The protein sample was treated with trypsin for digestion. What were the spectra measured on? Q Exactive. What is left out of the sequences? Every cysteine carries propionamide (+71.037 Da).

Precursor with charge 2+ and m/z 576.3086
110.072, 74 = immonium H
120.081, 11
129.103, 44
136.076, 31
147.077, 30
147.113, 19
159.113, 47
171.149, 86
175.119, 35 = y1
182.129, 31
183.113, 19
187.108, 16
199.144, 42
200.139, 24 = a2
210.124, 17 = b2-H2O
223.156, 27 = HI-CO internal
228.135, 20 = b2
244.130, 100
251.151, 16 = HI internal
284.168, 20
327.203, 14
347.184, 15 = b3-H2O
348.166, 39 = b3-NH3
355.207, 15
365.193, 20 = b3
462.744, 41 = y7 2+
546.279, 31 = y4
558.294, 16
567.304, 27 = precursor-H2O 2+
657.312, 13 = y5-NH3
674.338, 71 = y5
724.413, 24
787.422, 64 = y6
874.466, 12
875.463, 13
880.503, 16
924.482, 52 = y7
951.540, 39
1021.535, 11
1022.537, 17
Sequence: QVHIQGWQR (high, 99%)
Modified residues: none
Molecular formula: C51H78N18O13
Calculated mass: 1150.5996 Da
Precursor error: +2.7 ppm
Cleavages seen: 5 of 8
Order not shown by the fragments: Q1-V2, G6-Q8